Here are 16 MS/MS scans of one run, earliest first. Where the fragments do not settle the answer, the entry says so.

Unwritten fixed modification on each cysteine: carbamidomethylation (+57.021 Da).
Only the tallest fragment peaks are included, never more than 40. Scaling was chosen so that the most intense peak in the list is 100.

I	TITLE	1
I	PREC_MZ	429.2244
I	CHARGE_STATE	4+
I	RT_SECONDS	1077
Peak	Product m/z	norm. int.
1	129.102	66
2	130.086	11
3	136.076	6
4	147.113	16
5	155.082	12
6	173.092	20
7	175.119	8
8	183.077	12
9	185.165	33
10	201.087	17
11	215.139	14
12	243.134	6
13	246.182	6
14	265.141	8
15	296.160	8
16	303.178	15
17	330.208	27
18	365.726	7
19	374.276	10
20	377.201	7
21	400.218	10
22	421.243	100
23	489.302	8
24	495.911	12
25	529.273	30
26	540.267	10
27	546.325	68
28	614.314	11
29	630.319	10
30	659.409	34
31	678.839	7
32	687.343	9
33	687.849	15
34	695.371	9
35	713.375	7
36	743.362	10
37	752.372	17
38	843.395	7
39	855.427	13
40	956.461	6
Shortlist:
* VLEEQNDKKTPEQR, probability 90%
Formula: C71H120N22O27 | Mass error: -0.5 ppm | Backbone bonds with an ion: 5 of 13
Annotated peaks: y1 = 175.12 | a2 = 185.17 | y4(2+) = 265.14 | y2 = 303.18 | y4 = 529.27 | y5 = 630.32 | b8 = 956.46

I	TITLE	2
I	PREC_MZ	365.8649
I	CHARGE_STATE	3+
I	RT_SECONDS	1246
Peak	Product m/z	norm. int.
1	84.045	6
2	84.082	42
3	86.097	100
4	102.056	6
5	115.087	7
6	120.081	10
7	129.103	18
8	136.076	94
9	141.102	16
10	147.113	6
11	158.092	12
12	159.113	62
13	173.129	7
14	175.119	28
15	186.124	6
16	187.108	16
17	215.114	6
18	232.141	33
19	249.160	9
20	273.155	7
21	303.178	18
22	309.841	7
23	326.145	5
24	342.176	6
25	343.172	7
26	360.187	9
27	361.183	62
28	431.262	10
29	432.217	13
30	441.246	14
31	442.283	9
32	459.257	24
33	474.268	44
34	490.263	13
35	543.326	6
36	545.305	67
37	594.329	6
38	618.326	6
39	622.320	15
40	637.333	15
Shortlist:
* KGSSVYIEGR, probability 99%
Formula: C47H78N14O16 | Mass error: +0.8 ppm | Backbone bonds with an ion: 8 of 9
Annotated peaks: immonium E-H2O = 84.05 | immonium K-NH3 = 84.08 | immonium L/I = 86.10 | immonium E = 102.06 | immonium Y = 136.08 | y1-NH3 = 158.09 | int SV-CO = 159.11 | y1 = 175.12 | b2 = 186.12 | int SV = 187.11 | y2-NH3 = 215.11 | y2 = 232.14 | b3 = 273.16 | b4-H2O = 342.18 | y3-H2O = 343.17 | b4 = 360.19 | y3 = 361.18 | a5 = 431.26 | b5-H2O = 441.25 | b5 = 459.26 | y4 = 474.27 | a6 = 594.33 | b6 = 622.32 | y5 = 637.33

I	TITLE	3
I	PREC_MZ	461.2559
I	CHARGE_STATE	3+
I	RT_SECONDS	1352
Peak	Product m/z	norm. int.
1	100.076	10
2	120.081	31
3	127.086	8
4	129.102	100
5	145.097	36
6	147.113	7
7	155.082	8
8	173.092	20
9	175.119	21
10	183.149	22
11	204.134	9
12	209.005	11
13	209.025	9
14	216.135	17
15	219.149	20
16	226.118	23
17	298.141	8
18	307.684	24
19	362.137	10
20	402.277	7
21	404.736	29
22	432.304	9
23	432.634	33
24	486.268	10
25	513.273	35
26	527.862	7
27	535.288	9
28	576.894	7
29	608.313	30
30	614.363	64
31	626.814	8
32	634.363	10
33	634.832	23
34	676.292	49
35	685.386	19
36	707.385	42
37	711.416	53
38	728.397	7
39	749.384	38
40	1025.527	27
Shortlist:
* IDKPEANPDRVK, probability 99%
Formula: C59H100N18O20 | Mass error: +7.0 ppm | Backbone bonds with an ion: 6 of 11
Annotated peaks: y1-H2O = 129.10 | y1 = 147.11 | int PEA = 298.14 | y5(2+) = 307.68 | y3 = 402.28 | y9(2+) = 513.27 | y5 = 614.36 | y11(2+) = 634.83 | y6 = 728.40 | y9 = 1025.53

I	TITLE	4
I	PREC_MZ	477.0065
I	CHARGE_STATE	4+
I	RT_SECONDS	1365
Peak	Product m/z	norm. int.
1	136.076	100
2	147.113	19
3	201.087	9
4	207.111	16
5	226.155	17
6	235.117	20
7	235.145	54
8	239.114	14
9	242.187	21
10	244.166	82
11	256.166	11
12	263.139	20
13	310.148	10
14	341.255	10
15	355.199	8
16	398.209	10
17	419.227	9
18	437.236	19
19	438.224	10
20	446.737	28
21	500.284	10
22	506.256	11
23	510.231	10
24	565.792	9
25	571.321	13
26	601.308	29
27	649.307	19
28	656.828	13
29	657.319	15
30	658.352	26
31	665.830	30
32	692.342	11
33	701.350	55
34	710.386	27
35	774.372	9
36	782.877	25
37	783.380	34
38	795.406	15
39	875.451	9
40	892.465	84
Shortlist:
* LKVYAEATHPHSAQQPK, probability 99%
Formula: C85H133N25O25 | Mass error: +3.4 ppm | Backbone bonds with an ion: 13 of 16
Annotated peaks: immonium Y = 136.08 | y1 = 147.11 | int AE = 201.09 | y2-H2O = 226.16 | int HP = 235.12 | int VY-CO = 235.15 | int TH = 239.11 | b2 = 242.19 | y2 = 244.17 | int VY = 263.14 | b3 = 341.26 | y3-NH3 = 355.20 | y7(2+) = 398.21 | y8-NH3(2+) = 438.22 | y8(2+) = 446.74 | y4 = 500.28 | y9-H2O(2+) = 506.26 | y10(2+) = 565.79 | y5 = 571.32 | y11(2+) = 601.31 | int PHSAQQ = 649.31 | y12-H2O(2+) = 656.83 | y12-NH3(2+) = 657.32 | y6 = 658.35 | y12(2+) = 665.83 | y13-H2O(2+) = 692.34 | y13(2+) = 701.35 | y14-NH3(2+) = 774.37 | y14(2+) = 782.88 | y14(2+) 13C = 783.38 | y7 = 795.41 | y8 = 892.47

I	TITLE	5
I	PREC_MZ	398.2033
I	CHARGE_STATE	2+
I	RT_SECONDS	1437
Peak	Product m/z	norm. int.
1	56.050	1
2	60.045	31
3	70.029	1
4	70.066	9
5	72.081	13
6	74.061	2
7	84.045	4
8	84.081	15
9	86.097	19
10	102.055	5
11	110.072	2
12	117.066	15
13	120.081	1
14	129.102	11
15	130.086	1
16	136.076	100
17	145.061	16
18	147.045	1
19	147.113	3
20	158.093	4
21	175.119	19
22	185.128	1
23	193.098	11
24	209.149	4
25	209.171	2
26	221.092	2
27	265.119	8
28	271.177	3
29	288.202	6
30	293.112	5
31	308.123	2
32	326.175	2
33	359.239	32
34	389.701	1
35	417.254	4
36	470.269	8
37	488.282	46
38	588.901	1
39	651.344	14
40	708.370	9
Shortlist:
* SGYEALR, probability 99%
Formula: C34H54N10O12 | Mass error: -0.3 ppm | Backbone bonds with an ion: 6 of 6
Annotated peaks: a1 = 60.05 | immonium E-H2O = 84.05 | immonium L/I = 86.10 | immonium E = 102.06 | a2 = 117.07 | immonium Y = 136.08 | b2 = 145.06 | y1-NH3 = 158.09 | y1 = 175.12 | int AL = 185.13 | int GY-CO = 193.10 | int GY = 221.09 | int YE-CO = 265.12 | y2-NH3 = 271.18 | y2 = 288.20 | int YE = 293.11 | b3 = 308.12 | y5(2+) = 326.18 | y3 = 359.24 | y4-H2O = 470.27 | y4 = 488.28 | y5 = 651.34 | y6 = 708.37

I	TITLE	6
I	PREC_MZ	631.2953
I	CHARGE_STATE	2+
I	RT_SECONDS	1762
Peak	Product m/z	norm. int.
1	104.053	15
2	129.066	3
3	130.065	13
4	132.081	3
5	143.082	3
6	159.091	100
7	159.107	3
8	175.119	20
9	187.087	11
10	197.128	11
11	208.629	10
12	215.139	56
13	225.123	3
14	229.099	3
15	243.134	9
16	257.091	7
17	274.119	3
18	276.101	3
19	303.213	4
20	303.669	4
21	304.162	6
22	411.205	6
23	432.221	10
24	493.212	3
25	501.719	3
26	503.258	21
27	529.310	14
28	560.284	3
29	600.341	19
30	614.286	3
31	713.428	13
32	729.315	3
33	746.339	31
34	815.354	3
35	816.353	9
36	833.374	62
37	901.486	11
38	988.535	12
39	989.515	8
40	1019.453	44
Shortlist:
* EIWSNEAQER, probability 99%
Formula: C53H80N16O20 | Mass error: +2.0 ppm | Backbone bonds with an ion: 7 of 9
Annotated peaks: immonium W = 159.09 | y1 = 175.12 | a2 = 215.14 | b2-H2O = 225.12 | b2 = 243.13 | int WS = 274.12 | y2 = 304.16 | b3-H2O = 411.21 | y3 = 432.22 | y8-NH3(2+) = 501.72 | y4 = 503.26 | y5-H2O = 614.29 | y6-NH3 = 729.32 | y6 = 746.34 | y7-NH3 = 816.35 | y7 = 833.37 | y8 = 1019.45

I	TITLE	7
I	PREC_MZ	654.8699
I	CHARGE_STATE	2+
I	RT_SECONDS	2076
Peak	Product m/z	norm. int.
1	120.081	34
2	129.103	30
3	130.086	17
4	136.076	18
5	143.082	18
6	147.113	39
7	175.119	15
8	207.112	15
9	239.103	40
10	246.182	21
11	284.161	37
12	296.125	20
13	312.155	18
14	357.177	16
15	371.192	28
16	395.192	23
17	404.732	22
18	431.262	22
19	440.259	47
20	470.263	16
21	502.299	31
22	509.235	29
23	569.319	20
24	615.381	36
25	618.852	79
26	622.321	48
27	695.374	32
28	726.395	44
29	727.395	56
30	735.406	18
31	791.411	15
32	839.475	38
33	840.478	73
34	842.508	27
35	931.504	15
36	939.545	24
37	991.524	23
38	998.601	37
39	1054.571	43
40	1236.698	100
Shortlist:
* AAIDVLAAQPSPR, probability 90%
Formula: C57H97N17O18 | Mass error: +4.2 ppm | Backbone bonds with an ion: 5 of 12
Annotated peaks: b2 = 143.08 | y1 = 175.12 | b4 = 371.19 | b5 = 470.26 | y7 = 726.40 | y8 = 839.48

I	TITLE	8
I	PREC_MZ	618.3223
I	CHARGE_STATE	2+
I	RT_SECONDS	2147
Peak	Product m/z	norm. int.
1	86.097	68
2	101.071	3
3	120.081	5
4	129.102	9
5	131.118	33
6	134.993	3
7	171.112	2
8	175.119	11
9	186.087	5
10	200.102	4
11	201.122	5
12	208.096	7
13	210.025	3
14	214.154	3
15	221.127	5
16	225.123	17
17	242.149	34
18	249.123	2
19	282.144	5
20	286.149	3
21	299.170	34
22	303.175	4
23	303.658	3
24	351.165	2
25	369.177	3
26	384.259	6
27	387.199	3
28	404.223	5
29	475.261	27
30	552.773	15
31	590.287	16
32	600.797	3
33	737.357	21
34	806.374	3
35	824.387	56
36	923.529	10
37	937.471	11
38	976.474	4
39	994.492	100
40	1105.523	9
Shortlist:
* LQGLSFDATQR, probability 99%
Formula: C53H86N16O18 | Mass error: -0.4 ppm | Backbone bonds with an ion: 9 of 10
Annotated peaks: immonium L/I = 86.10 | immonium Q = 101.07 | immonium F = 120.08 | int GL = 171.11 | y1 = 175.12 | int QG = 186.09 | int LS = 201.12 | a2 = 214.15 | b2-NH3 = 225.12 | b2 = 242.15 | b3-NH3 = 282.14 | y2-NH3 = 286.15 | b3 = 299.17 | y2 = 303.18 | y6(2+) = 369.18 | y3-NH3 = 387.20 | y3 = 404.22 | y4 = 475.26 | y10-H2O(2+) = 552.77 | y5 = 590.29 | y6 = 737.36 | y7-H2O = 806.37 | y7 = 824.39 | y8 = 937.47 | y9-H2O = 976.47 | y9 = 994.49 | y10-NH3 = 1105.52

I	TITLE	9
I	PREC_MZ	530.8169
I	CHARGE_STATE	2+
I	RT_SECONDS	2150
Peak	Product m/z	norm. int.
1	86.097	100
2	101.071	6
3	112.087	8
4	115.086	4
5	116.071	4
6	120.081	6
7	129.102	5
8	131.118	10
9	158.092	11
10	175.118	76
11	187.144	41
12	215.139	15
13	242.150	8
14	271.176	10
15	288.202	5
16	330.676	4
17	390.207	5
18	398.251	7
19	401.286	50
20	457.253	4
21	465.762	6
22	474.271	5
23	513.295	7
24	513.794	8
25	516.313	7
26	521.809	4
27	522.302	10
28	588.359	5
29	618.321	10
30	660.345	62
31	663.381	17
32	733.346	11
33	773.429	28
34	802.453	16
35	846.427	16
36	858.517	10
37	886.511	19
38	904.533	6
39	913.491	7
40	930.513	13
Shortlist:
* IQRFDILR, probability 99%
Formula: C48H81N15O12 | Mass error: +0.3 ppm | Backbone bonds with an ion: 7 of 7
Annotated peaks: immonium L/I = 86.10 | immonium Q = 101.07 | immonium R-NH3 = 112.09 | immonium F = 120.08 | y1-NH3 = 158.09 | y1 = 175.12 | b2 = 242.15 | y2-NH3 = 271.18 | y2 = 288.20 | b5(2+) = 330.68 | b3 = 398.25 | y3 = 401.29 | y7-NH3(2+) = 465.76 | y7(2+) = 474.27 | y4 = 516.31 | precursor-H2O(2+) = 521.81 | precursor-NH3(2+) = 522.30 | b5 = 660.35 | y5 = 663.38 | b6 = 773.43 | y6-NH3 = 802.45 | a7 = 858.52 | b7 = 886.51 | y7-NH3 = 930.51
Further peaks fit a co-eluting peptide: TLLDIDNTR, 2+, precursor 530.79. Ions: b2 = 215.14 | y3 = 390.21 | y5 = 618.32 | y6 = 733.35 | y7 = 846.43

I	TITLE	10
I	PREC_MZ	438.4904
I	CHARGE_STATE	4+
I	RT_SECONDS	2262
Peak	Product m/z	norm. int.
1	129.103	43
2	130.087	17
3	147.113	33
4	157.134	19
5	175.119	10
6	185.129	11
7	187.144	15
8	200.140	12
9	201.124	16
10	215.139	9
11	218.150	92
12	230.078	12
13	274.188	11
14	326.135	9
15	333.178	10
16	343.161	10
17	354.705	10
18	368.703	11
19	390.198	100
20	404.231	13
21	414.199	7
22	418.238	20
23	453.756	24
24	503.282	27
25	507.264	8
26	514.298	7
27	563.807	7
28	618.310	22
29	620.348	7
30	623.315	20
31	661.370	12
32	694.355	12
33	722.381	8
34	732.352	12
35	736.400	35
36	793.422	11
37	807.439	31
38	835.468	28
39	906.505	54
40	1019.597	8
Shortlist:
* KHDIEIVAINDLGDAK, probability 50%
* KHDLEIVAINDLGDAK, probability 50%
Annotated peaks (top candidate): y1-H2O = 129.10 | y1-NH3 = 130.09 | y1 = 147.11 | int AI-CO = 157.13 | int AI = 185.13 | y2-H2O = 200.14 | y2-NH3 = 201.12 | y2 = 218.15 | int ND = 230.08 | y3 = 333.18 | int IND = 343.16 | b6(2+) = 368.70 | y4 = 390.20 | int AIND = 414.20 | b7(2+) = 418.24 | b8(2+) = 453.76 | y5 = 503.28 | y6 = 618.31 | b5 = 623.32 | y7 = 732.35 | b6 = 736.40 | b7 = 835.47 | b8 = 906.51 | b9 = 1019.60

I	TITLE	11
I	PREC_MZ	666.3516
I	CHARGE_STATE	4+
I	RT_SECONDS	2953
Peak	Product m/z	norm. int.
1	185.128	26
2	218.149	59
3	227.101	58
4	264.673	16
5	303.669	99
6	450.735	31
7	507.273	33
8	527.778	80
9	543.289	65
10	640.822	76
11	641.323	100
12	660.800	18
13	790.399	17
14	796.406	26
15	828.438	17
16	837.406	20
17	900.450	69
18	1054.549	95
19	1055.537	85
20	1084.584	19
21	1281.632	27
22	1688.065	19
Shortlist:
* TM[Oxidation]GDRPLILALANPEPEIRPEDAK, probability 90%
Formula: C115H192N32O38S | Mass error: -0.9 ppm | Backbone bonds with an ion: 6 of 23
Annotated peaks: int LA = 185.13 | y2 = 218.15 | int PE = 227.10 | b8(2+) = 450.74 | b9(2+) = 507.27 | y9(2+) = 527.78 | y11(2+) = 640.82 | y11(2+) 13C = 641.32 | b15-NH3(2+) = 796.41 | b8 = 900.45 | y9 = 1054.55 | b10 = 1084.58

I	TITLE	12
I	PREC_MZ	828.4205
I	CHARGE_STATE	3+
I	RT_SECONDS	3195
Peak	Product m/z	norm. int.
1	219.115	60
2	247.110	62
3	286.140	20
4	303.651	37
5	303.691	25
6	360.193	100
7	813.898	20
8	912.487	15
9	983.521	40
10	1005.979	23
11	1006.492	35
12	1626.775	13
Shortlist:
* M[Oxidation]VLIGDIVGDDADAVAHATSEVIR, probability 90%
Formula: C105H175N29O38S | Mass error: +0.9 ppm | Backbone bonds with an ion: 6 of 23
Annotated peaks: a2 = 219.12 | b2 = 247.11 | int IGD = 286.14 | b3 = 360.19 | y16(2+) = 813.90 | y8 = 912.49 | y9 = 983.52 | y20(2+) = 1005.98 | y16 = 1626.78

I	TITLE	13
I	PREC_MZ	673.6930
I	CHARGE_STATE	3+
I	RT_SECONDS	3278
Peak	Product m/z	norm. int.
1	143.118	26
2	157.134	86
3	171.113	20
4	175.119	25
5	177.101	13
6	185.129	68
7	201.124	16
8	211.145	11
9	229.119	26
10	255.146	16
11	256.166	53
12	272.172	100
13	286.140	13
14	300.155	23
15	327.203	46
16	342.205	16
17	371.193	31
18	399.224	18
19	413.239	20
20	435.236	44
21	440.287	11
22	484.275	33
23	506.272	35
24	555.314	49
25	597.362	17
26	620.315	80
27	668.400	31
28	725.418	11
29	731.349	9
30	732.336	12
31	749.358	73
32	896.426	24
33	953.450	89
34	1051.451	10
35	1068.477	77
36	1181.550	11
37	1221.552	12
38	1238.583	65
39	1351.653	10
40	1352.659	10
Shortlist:
* ALAAIDLIGLDGFENAYPR, probability 99%
Formula: C92H143N23O28 | Mass error: +4.9 ppm | Backbone bonds with an ion: 17 of 18
Annotated peaks: int IG-CO = 143.12 | a2 = 157.13 | int IG = 171.11 | y1 = 175.12 | b2 = 185.13 | int ID-CO = 201.12 | int ID = 229.12 | y2-NH3 = 255.15 | b3 = 256.17 | y2 = 272.17 | int GLD = 286.14 | int AID = 300.16 | b4 = 327.20 | int IDL = 342.21 | int AAID = 371.19 | int DLIG = 399.22 | int AIDL = 413.24 | y3 = 435.24 | b5 = 440.29 | y4 = 506.27 | b6 = 555.31 | y5 = 620.32 | b7 = 668.40 | y6-H2O = 731.35 | y6-NH3 = 732.34 | y6 = 749.36 | y7 = 896.43 | y8 = 953.45 | y9-NH3 = 1051.45 | y9 = 1068.48 | y10 = 1181.55 | y11-NH3 = 1221.55 | y11 = 1238.58 | y12 = 1351.65 | y12 13C = 1352.66

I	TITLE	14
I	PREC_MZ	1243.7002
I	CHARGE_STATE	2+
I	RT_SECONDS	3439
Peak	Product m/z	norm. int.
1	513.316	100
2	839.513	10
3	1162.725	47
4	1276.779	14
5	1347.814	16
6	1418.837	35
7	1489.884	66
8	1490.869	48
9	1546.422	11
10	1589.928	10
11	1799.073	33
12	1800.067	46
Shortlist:
* WAASGTNPLVAAANPLLNLVPQIR, probability 90%
Formula: C113H184N32O31 | Mass error: +2.1 ppm | Backbone bonds with an ion: 8 of 23
Annotated peaks: y4 = 513.32 | y7 = 839.51 | y10 = 1162.73 | y11 = 1276.78 | y12 = 1347.81 | y13 = 1418.84 | y14 = 1489.88 | y17 = 1799.07 | y17 13C = 1800.07

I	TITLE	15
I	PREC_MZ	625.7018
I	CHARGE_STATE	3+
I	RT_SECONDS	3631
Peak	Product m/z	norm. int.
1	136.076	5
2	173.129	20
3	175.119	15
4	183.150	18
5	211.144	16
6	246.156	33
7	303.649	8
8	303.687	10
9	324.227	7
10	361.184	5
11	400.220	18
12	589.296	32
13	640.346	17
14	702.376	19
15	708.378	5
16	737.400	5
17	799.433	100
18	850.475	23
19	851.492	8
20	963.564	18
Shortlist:
* GPMQLLPILLPLVEDAR, probability 99%
Formula: C86H147N21O23S | Mass error: +7.3 ppm | Backbone bonds with an ion: 10 of 16
Annotated peaks: y1 = 175.12 | int LP-CO = 183.15 | int LP = 211.14 | y2 = 246.16 | int LLP = 324.23 | y3 = 361.18 | y7(2+) = 400.22 | y5 = 589.30 | b6 = 640.35 | y6 = 702.38 | b7 = 737.40 | y7 = 799.43 | b8 = 850.48 | b9 = 963.56

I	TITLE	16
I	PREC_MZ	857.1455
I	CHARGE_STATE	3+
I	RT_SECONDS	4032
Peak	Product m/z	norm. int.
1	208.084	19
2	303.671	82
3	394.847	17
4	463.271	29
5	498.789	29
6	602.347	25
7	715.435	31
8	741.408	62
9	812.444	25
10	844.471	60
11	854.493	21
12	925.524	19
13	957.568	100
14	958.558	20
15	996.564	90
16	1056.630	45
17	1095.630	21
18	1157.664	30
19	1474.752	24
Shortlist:
* AIAKEDILAAVEGMTVLELNELVK, probability 90%
Formula: C114H197N27O37S | Mass error: +2.4 ppm | Backbone bonds with an ion: 11 of 23
Annotated peaks: b9(2+) = 463.27 | b10(2+) = 498.79 | y5 = 602.35 | y6 = 715.44 | b7 = 741.41 | y7 = 844.47 | b8 = 854.49 | b9 = 925.52 | y8 = 957.57 | b10 = 996.56 | y9 = 1056.63 | b11 = 1095.63 | y10 = 1157.66 | y13 = 1474.75

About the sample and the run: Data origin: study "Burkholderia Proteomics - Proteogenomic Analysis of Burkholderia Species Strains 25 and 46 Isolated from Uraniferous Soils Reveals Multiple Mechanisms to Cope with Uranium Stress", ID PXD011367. Material from Burkholderia sp. H5.7(2011) was analysed. Cleaved with trypsin. Instrument | Q Exactive.